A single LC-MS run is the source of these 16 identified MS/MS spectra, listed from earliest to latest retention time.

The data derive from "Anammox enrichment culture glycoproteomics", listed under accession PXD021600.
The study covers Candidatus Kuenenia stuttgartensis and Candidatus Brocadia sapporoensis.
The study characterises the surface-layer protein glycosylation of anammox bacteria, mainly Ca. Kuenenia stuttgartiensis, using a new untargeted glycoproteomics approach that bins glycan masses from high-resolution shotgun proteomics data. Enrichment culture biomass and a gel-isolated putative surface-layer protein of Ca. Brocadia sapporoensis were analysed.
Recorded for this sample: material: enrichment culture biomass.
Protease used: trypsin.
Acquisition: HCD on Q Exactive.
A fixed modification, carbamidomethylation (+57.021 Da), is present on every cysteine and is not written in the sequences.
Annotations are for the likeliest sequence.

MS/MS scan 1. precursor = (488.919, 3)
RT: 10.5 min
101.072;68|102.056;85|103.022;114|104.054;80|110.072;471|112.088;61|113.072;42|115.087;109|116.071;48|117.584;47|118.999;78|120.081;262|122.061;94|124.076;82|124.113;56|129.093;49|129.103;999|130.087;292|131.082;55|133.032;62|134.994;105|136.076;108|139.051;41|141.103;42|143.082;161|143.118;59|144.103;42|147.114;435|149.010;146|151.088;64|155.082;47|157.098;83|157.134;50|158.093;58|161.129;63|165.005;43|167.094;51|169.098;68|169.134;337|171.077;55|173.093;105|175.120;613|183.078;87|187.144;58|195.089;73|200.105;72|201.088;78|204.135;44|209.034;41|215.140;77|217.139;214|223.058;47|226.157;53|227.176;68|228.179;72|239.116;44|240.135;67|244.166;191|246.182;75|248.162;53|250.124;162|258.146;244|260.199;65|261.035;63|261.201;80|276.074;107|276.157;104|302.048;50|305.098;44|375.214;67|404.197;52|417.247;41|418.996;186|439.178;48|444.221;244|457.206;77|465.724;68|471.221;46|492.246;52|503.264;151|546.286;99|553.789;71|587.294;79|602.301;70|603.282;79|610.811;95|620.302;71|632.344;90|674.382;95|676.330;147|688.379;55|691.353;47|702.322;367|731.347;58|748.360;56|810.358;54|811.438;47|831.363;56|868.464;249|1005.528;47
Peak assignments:
- y1, 175.120
- imm H, 110.072
- y7, 868.464
- a2, 217.139
- y8 2+, 503.264
- y11 2+, 676.330
- y4, 546.286
- y5, 674.382
- y10 2+, 610.811
- imm E, 102.056
- imm M, 104.054
- y9 2+, 553.789
- y10-NH3 2+, 602.301
- imm R-NH3, 112.088
- y1-NH3, 158.093
- y6, 811.438
- y8, 1005.528
- y3, 417.247
Sequence: IMNTHGHKELER
Estimated probability: 0.99
Alternative assignments: nothing close
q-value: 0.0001

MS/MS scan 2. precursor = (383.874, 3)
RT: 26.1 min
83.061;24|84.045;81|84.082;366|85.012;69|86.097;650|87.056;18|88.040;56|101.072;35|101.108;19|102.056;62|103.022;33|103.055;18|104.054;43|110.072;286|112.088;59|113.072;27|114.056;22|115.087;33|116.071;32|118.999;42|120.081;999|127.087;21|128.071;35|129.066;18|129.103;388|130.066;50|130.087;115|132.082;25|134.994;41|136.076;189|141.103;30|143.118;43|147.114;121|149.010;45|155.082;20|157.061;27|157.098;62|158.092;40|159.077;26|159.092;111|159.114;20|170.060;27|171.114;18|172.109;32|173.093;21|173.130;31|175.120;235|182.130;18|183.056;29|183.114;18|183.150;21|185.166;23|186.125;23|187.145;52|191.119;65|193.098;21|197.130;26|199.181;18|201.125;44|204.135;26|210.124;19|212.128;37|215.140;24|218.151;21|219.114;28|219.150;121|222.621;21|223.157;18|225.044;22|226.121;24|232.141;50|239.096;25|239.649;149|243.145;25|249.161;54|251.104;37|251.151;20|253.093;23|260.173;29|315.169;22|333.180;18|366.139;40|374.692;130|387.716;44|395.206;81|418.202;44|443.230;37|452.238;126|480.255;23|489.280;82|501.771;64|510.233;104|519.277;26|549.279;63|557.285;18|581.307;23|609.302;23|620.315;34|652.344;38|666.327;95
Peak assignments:
- imm F, 120.081
- imm L/I, 86.097
- y1, 175.120
- y8 2+, 452.238
- a2, 219.150
- imm E-H2O, 84.045
- y9 2+, 501.771
- imm E, 102.056
- imm R-NH3, 112.088
- y2, 232.141
- y7 2+, 387.716
- y4, 418.202
- y1-NH3, 158.092
- y8-H2O 2+, 443.230
- y5-NH3, 557.285
Sequence: FVESLRGEGR
Estimated probability: 0.99
Alternative assignments: nothing close
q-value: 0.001

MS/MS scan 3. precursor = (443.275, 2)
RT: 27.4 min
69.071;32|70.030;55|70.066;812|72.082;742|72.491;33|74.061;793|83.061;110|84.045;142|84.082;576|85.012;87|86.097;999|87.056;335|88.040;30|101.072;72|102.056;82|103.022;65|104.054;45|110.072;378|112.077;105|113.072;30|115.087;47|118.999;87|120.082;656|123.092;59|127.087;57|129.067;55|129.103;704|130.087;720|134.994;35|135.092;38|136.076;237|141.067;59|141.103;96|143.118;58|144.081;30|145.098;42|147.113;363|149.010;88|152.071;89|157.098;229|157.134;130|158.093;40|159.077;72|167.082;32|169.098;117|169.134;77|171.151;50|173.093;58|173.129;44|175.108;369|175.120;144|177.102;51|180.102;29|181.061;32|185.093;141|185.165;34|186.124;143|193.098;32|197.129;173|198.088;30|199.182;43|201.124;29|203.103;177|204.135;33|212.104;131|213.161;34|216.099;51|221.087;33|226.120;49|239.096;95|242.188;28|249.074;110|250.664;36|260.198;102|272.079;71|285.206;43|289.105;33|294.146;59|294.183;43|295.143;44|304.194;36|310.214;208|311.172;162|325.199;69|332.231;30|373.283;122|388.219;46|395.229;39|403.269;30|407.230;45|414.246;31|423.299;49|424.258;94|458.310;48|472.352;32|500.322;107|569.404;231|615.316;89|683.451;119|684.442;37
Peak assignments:
- imm L/I, 86.097
- imm P, 70.066
- a1, 74.061
- imm V, 72.082
- y1-NH3, 130.087
- y1-H2O, 129.103
- imm K-NH3, 84.082
- a2, 175.108
- y1, 147.113
- imm N, 87.056
- y5, 569.404
- int(PVL), 310.214
- b2, 203.103
- int(PV), 197.129
- int(NPV), 311.172
- b2-H2O, 185.093
- int(NP), 212.104
- y3, 373.283
- y6, 683.451
- y2, 260.198
- int(NPVL), 424.258
- int(PV-CO), 169.134
- int(TN), 216.099
- int(PVLL), 423.299
- y5 2+, 285.206
- int(VL-CO), 185.165
- int(VL), 213.161
- y4, 472.352
- int(TN-H2O), 198.088
- y2-H2O, 242.188
Sequence: TTNPVLLK
Estimated probability: 0.99
Alternative assignments: nothing close
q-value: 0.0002

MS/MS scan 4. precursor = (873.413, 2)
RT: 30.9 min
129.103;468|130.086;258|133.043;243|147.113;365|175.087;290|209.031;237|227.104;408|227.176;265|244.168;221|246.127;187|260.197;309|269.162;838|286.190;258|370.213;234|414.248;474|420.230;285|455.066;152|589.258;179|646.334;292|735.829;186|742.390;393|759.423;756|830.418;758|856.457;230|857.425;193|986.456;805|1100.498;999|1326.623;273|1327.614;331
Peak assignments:
- b10, 1100.498
- b9, 986.456
- y1-H2O, 129.103
- b7, 742.390
- y1, 147.113
- y2, 260.197
- y5, 646.334
- y3, 420.230
- y1-NH3, 130.086
- imm C(cam), 133.043
Sequence: RLQGTADEDNPECLK
Estimated probability: 0.90
Alternative assignments: nothing close
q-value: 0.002

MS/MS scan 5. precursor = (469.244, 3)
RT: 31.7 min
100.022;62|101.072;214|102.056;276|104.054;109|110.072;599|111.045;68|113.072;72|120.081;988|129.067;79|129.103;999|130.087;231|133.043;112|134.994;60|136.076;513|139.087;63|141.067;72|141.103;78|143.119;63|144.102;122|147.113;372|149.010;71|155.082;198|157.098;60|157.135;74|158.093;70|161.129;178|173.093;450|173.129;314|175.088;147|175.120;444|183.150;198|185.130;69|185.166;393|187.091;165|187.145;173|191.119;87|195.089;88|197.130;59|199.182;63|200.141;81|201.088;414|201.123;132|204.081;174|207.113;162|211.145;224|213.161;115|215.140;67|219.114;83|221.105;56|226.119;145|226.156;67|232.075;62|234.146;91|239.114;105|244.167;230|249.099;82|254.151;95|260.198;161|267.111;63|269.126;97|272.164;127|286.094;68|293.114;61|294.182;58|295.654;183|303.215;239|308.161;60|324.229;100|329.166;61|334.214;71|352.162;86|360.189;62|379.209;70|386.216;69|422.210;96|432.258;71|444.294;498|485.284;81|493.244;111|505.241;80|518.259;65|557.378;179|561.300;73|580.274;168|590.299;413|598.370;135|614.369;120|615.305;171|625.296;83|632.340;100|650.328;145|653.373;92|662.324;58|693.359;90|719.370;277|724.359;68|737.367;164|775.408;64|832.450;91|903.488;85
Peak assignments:
- y1, 175.120
- y6, 719.370
- imm E, 102.056
- a2, 204.081
- y5-NH3, 615.305
- a1, 133.043
- y5, 632.340
- y7, 832.450
- y8, 903.488
- y4, 561.300
- y3, 432.258
- y1-NH3, 158.093
- b2, 232.075
- y6 2+, 360.189
- y5-NH3 2+, 308.161
Sequence: CAASLAISAEKER
Estimated probability: 0.90
Alternative assignments: nothing close
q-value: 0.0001

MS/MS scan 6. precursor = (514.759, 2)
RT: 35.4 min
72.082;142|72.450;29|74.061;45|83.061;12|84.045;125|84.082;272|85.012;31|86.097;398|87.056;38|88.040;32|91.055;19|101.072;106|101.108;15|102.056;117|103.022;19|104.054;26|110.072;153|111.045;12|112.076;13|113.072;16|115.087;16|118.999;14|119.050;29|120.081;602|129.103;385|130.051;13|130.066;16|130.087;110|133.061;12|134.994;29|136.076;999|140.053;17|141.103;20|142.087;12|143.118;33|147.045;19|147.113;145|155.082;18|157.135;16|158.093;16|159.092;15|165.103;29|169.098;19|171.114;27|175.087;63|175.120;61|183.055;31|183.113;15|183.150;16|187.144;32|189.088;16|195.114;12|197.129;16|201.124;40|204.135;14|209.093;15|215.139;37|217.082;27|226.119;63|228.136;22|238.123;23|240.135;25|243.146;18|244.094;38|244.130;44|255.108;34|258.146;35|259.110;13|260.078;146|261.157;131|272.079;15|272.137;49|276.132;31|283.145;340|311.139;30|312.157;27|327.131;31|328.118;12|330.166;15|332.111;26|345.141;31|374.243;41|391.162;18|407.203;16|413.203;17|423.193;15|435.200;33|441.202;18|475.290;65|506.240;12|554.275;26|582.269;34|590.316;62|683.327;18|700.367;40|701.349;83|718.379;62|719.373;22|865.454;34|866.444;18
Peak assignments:
- imm Y, 136.076
- imm F, 120.081
- imm L/I, 86.097
- y1-H2O, 129.103
- a2, 283.145
- imm K-NH3, 84.082
- y1, 147.113
- y2, 261.157
- imm Q-NH3, 84.045
- y1-NH3, 130.087
- imm Q, 101.072
- y6-NH3, 701.349
- y4, 475.290
- y5, 590.316
- y6, 718.379
- imm T, 74.061
- y2-NH3, 244.130
- y3, 374.243
- y6-H2O, 700.367
- int(QD), 244.094
- imm N, 87.056
- int(TL), 215.139
- y7, 865.454
- imm D, 88.040
- int(TL-CO), 187.144
- int(QDT), 345.141
- int(QDT-H2O), 327.131
- b2, 311.139
- int(DTL-H2O), 312.157
- int(DT), 217.082
- int(LN), 228.136
- y2-H2O, 243.146
- int(FQD), 391.162
- int(DT-CO), 189.088
- int(TL-H2O), 197.129
- imm K, 101.108
- int(DTL), 330.166
- parent-NH3 2+, 506.240
Sequence: YFQDTLNK
Estimated probability: 0.99
Alternative assignments: nothing close
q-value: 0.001

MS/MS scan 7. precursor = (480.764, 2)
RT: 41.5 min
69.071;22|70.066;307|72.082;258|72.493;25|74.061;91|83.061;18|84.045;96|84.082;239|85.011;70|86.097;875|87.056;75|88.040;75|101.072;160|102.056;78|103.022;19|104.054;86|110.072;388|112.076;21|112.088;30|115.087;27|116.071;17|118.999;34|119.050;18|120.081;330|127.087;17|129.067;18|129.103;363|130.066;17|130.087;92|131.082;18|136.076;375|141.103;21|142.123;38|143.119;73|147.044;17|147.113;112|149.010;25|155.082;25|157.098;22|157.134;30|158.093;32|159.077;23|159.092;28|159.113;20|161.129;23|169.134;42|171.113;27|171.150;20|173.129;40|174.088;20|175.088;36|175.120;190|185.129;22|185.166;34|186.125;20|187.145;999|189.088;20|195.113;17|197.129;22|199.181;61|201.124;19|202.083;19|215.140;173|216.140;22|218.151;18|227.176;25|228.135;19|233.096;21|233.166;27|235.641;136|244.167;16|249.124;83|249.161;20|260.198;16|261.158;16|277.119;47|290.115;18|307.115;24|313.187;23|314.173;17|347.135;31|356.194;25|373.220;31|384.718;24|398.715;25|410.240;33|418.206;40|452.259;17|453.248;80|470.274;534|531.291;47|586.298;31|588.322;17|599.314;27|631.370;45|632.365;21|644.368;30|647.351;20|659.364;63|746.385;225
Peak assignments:
- a2, 187.145
- imm L/I, 86.097
- y4, 470.274
- imm F, 120.081
- imm P, 70.066
- y6, 746.385
- y1, 175.120
- b2, 215.140
- y4 2+, 235.641
- imm E-H2O, 84.045
- a1, 74.061
- int(FE-CO), 249.124
- y4-NH3, 453.248
- imm E, 102.056
- int(FE), 277.119
- y1-NH3, 158.093
- y3, 373.220
- imm R-NH3, 112.088
- y5, 599.314
- y3-NH3, 356.194
- b2-H2O, 197.129
- int(PP), 195.113
- y4-H2O, 452.259
Sequence: TIFEPPTR
Estimated probability: 0.98
Alternative assignments: nothing close
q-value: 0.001

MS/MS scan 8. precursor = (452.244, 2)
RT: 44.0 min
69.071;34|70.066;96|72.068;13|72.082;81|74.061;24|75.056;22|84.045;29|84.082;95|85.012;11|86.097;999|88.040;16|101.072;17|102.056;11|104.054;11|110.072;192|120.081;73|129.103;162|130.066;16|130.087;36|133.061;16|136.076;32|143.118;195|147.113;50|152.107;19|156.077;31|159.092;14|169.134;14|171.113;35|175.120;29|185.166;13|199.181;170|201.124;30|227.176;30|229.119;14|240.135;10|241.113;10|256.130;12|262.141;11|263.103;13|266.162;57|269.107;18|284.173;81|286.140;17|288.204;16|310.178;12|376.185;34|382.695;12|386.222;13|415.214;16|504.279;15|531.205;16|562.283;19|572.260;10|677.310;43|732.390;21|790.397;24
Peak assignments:
- imm L/I, 86.097
- imm H, 110.072
- a2, 199.181
- y1-H2O, 129.103
- imm K-NH3, 84.082
- y2, 284.173
- imm F, 120.081
- y2-H2O, 266.162
- y1, 147.113
- y5, 677.310
- y1-NH3, 130.087
- int(LDF), 376.185
- int(LD-CO), 201.124
- b2, 227.176
- y6, 790.397
- y4, 562.283
- int(MH), 269.107
- y3, 415.214
- int(DFMH), 531.205
- imm D, 88.040
- int(LD), 229.119
- int(DF), 263.103
- imm M, 104.054
- int(MH-CO), 241.113
Sequence: ILDFMHK
Estimated probability: 0.99
Alternative assignments: nothing close
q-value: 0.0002

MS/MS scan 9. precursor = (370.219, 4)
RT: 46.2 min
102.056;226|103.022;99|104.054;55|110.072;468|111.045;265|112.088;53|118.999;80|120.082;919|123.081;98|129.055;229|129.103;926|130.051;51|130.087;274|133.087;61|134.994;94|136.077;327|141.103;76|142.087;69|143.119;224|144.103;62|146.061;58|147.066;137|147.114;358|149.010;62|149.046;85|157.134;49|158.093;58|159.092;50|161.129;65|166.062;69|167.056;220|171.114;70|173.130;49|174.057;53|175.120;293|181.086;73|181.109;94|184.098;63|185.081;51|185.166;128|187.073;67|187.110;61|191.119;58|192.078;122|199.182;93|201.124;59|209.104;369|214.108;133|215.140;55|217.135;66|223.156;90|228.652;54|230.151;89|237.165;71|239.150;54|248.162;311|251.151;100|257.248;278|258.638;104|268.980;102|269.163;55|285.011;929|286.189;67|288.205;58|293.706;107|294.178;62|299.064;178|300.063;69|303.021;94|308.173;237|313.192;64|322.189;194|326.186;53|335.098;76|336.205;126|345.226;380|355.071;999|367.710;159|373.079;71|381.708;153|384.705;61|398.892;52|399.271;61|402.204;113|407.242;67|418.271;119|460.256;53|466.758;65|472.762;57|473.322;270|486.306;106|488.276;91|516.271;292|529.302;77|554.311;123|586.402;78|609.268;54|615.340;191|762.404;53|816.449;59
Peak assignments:
- imm H, 110.072
- y3, 345.226
- y1, 175.120
- y4, 473.322
- a2, 185.166
- y5 2+, 293.706
- y5, 586.402
- y9 2+, 529.302
- y4 2+, 237.165
- y7, 816.449
- y2, 288.205
- y1-NH3, 158.093
- y8 2+, 472.762
- y4-NH3 2+, 228.652
- imm R-NH3, 112.088
- y10 3+, 398.892
Sequence: VIAHLQDDLKGIR
Estimated probability: 0.90
Alternative assignments: nothing close
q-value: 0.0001
Another precursor seems to contribute: AHLGHVFLGEGLTK [z=4] - y1 147.114, b2 209.104, y2 248.162, b3 322.189, b5 516.271, b6 615.340, b7 762.404

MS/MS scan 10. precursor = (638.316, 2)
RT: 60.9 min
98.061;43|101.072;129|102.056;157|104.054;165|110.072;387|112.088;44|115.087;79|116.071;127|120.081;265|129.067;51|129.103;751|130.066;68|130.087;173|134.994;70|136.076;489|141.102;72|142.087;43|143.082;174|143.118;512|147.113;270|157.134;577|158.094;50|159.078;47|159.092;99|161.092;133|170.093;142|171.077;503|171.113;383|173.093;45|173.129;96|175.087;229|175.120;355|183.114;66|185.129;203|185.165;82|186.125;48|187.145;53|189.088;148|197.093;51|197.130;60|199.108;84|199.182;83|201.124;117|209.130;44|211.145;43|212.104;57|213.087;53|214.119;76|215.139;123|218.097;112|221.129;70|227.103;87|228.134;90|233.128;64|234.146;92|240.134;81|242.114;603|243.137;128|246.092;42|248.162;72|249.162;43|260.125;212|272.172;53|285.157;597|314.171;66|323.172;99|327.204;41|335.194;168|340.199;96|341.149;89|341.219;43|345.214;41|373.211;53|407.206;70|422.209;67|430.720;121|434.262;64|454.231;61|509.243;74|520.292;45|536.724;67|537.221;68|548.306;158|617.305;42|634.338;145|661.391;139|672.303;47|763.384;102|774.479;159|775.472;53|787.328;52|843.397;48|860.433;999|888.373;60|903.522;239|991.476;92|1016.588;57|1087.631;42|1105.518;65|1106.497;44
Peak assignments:
- y7, 860.433
- b3, 285.157
- a2, 143.118
- b2, 171.113
- y1, 175.120
- imm M, 104.054
- imm E, 102.056
- y5, 634.338
- y7 2+, 430.720
- y6, 763.384
- y8, 991.476
- int(PEN), 341.149
- y3, 407.206
- y7-NH3 2+, 422.209
- y9, 1105.518
- int(PENI), 454.231
- y1-NH3, 158.094
- y4, 520.292
- imm R-NH3, 112.088
- y5-NH3, 617.305
Sequence: GLNMPENITMR
Estimated probability: 0.99
Alternative assignments: nothing close
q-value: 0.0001
Another precursor seems to contribute: STAIELINVSTK [z=2] - y1 147.113, b2 189.088, y2 248.162, b3 260.125, y3 335.194, b4 373.211, y4 434.262, y5 548.306, y6 661.391, y7 774.479, y8 903.522

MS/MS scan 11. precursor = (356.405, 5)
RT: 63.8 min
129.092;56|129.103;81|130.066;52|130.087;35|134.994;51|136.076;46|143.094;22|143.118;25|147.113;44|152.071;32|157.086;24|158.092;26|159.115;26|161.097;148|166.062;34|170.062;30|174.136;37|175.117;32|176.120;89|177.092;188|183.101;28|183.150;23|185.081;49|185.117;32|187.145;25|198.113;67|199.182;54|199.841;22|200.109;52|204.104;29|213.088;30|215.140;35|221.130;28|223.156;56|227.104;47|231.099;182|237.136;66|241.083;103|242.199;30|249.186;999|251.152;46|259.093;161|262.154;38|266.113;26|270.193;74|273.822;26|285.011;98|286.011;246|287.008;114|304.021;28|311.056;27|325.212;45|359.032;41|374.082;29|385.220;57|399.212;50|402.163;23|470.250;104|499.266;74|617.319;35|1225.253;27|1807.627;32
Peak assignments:
- y4, 470.250
- b4, 499.266
- b2, 270.193
- b3, 385.220
- y3 2+, 200.109
- y3, 399.212
- y2, 262.154
- y5, 617.319
- y1, 175.117
- a2, 242.199
- y1-NH3, 158.092
Sequence: RLDNVVHLLTFAHSR
Estimated probability: 0.90
Alternative assignments: nothing close
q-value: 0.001

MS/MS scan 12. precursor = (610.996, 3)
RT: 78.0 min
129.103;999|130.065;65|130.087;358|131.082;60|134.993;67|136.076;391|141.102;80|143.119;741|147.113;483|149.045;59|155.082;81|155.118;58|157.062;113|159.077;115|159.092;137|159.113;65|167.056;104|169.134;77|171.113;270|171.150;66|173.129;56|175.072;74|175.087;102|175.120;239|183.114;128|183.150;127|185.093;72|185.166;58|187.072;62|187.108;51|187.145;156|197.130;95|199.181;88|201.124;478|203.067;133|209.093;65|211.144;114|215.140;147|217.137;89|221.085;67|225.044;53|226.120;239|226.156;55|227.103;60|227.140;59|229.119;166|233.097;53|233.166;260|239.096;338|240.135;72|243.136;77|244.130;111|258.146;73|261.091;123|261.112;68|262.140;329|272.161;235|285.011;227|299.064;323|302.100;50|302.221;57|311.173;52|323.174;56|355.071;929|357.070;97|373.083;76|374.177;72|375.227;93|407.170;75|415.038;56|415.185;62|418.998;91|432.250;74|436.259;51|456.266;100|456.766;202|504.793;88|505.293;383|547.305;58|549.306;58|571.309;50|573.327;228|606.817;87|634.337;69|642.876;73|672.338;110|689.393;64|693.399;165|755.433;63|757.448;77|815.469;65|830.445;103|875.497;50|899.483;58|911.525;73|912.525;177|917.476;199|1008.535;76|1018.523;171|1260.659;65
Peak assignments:
- y1-H2O, 129.103
- y1, 147.113
- y1-NH3, 130.087
- y2, 262.140
- y12 2+, 693.399
- b2, 203.067
- y2-H2O, 244.130
- b12 2+, 672.338
- y3, 375.227
- b11 2+, 606.817
- y13 2+, 757.448
- a2, 175.072
- y11 2+, 642.876
Sequence: SDDKTGRPLLEMILDK
Estimated probability: 0.90
Alternative assignments: nothing close
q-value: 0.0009

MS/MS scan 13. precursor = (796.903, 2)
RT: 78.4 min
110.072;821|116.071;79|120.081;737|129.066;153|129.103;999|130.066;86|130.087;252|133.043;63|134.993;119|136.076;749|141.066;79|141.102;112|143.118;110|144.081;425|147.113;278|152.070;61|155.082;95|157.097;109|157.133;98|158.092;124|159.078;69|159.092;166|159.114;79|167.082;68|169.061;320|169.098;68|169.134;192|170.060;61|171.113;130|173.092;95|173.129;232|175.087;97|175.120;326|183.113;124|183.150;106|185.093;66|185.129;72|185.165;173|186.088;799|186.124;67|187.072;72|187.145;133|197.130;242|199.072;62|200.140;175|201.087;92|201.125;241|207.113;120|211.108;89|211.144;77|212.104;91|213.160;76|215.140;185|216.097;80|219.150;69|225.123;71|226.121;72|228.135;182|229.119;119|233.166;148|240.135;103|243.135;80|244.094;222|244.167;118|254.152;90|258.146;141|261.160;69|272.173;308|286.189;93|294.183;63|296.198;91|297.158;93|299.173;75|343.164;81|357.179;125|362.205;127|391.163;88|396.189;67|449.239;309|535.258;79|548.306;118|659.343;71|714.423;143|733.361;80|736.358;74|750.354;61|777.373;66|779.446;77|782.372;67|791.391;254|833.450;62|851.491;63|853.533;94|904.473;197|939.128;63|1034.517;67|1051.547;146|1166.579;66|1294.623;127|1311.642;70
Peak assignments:
- y1-H2O, 129.103
- b2, 186.088
- imm F, 120.081
- b2-NH3, 169.061
- y4, 449.239
- y1, 147.113
- y7, 791.391
- y1-NH3, 130.087
- y8, 904.473
- y9, 1051.547
- y2-NH3, 258.146
- y3, 362.205
- y11, 1294.623
- int(INE), 357.179
- a2, 158.092
- y5, 548.306
- int(NEF), 391.163
- int(NEV), 343.164
- b3, 299.173
- y6-H2O, 659.343
- y9-NH3, 1034.517
- b4-NH3, 396.189
Sequence: GQINEFLNEVSSQK
Estimated probability: 0.99
Alternative assignments: nothing close
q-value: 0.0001

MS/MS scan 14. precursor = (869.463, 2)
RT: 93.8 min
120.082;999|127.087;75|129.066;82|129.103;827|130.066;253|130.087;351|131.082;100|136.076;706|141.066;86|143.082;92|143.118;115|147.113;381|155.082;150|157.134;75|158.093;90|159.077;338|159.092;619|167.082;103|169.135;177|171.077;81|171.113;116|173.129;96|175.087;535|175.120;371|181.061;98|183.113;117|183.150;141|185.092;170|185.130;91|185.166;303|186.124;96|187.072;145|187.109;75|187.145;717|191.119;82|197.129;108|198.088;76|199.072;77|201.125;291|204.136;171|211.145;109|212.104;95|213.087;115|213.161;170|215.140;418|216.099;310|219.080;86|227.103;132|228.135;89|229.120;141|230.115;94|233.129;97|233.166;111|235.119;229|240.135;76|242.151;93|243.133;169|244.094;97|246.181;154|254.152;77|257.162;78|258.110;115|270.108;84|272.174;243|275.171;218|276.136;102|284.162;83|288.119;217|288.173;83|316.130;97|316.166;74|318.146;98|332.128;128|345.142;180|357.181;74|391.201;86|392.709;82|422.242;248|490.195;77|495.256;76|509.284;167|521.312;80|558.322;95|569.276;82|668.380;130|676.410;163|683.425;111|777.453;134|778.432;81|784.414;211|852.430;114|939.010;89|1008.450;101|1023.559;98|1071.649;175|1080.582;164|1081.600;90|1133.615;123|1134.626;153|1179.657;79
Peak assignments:
- imm F, 120.082
- y1-H2O, 129.103
- a2, 187.145
- b2, 215.140
- y1, 147.113
- y1-NH3, 130.087
- y4, 422.242
- y3, 275.171
- int(SQE), 345.142
- y2, 204.136
- y10, 1080.582
- y6, 668.380
- b2-H2O, 197.129
- int(FAG), 276.136
- y9, 1023.559
- y2-H2O, 186.124
- b3-H2O, 284.162
- y5, 521.312
- y11, 1179.657
- y3-H2O, 257.162
- y2-NH3, 187.109
- int(QEV), 357.181
Sequence: TISQEVGNIQFVFAGK
Estimated probability: 0.99
Alternative assignments: nothing close
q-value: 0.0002

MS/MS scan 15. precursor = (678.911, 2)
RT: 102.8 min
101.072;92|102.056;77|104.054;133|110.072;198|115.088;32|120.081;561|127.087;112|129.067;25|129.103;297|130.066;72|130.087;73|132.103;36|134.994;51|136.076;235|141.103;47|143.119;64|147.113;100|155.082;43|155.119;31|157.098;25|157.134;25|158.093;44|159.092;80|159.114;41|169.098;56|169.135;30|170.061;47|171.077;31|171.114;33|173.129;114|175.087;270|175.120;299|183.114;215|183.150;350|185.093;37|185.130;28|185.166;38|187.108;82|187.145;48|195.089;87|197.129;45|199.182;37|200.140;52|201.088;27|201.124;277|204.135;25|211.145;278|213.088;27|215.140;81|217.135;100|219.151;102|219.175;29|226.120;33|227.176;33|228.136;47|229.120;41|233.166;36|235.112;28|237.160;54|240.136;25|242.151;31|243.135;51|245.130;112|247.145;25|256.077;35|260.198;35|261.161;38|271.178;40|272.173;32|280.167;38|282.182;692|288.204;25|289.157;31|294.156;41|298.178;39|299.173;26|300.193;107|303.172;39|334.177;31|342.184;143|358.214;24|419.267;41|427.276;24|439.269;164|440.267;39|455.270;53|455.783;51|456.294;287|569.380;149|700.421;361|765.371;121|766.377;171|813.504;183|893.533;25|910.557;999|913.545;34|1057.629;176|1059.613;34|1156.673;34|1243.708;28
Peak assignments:
- y8, 910.557
- b3-H2O, 282.182
- imm F, 120.081
- y6, 700.421
- int(PI-CO), 183.150
- y1, 175.120
- y4, 456.294
- int(PI), 211.145
- b2, 201.124
- b2-H2O, 183.114
- y7, 813.504
- y9, 1057.629
- y4-NH3, 439.269
- y5, 569.380
- int(PIM), 342.184
- imm M, 104.054
- a2, 173.129
- int(FP), 245.130
- b3, 300.193
- int(VF-CO), 219.151
- int(FP-CO), 217.135
- int(SV), 187.108
- int(PA), 169.098
- int(PIML), 455.270
- y8 2+, 455.783
- int(PA-CO), 141.103
- y1-NH3, 158.093
- int(SV-CO), 159.114
- y2-NH3, 271.178
- int(SVF), 334.177
- int(AL), 185.130
- int(VF), 247.145
- y2, 288.204
- y8-NH3, 893.533
- int(AL-CO), 157.134
- int(FPI), 358.214
Sequence: ISVFPIMLPALR
Estimated probability: 0.99
Alternative assignments: nothing close
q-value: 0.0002

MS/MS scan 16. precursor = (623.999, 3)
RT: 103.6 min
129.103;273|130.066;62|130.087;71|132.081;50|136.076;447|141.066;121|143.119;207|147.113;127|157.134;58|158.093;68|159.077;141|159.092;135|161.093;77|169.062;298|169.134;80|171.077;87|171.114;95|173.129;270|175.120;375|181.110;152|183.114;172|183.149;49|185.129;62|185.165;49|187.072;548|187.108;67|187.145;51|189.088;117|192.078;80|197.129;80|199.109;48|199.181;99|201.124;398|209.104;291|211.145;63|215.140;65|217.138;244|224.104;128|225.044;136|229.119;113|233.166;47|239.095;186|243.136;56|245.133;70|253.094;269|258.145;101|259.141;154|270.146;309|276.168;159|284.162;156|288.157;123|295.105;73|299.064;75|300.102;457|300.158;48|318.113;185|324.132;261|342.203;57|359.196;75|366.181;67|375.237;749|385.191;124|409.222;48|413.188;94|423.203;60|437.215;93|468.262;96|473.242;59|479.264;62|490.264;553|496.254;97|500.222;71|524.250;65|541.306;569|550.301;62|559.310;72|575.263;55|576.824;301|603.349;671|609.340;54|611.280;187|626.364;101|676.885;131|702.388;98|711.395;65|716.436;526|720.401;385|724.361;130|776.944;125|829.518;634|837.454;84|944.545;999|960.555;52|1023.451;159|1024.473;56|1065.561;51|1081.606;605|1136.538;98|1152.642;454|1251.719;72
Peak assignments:
- y8, 944.545
- y3, 375.237
- y5, 603.349
- y7, 829.518
- y9, 1081.606
- y9 2+, 541.306
- y4, 490.264
- b2, 187.072
- y6, 716.436
- b3-H2O, 300.102
- y10, 1152.642
- int(LS), 201.124
- y13 2+, 720.401
- y1, 175.120
- int(STV-H2O), 270.146
- y10 2+, 576.824
- b2-H2O, 169.062
- int(AH), 209.104
- int(LS-CO), 173.129
- int(HD), 253.094
- int(AHD), 324.132
- int(ML-CO), 217.138
- int(VA-CO), 143.119
- b3, 318.113
- int(LS-H2O), 183.114
- y2, 276.168
- y2-NH3, 259.141
- int(AH-CO), 181.110
- a2, 159.077
- y12 2+, 676.885
- y14 2+, 776.944
- int(STV), 288.157
- int(ST), 189.088
- int(DL), 229.119
- y11 2+, 626.364
- b11-H2O, 1136.538
- int(VA), 171.114
- b4-H2O, 413.188
- int(AHDL), 437.215
- int(ST-H2O), 171.077
- int(ST-CO), 161.093
- int(STVA), 359.196
- y11, 1251.719
- b5-H2O, 500.222
- int(ML), 245.133
- y1-NH3, 158.093
- int(HDL), 366.181
- y13-H2O 2+, 711.395
- int(HDLL), 479.264
- int(VAHD), 423.203
- y4-NH3, 473.242
- int(DLL), 342.203
- int(TVAH), 409.222
Sequence: EGMLSTVAHDLLLDVTR
Estimated probability: 0.99
Alternative assignments: nothing close
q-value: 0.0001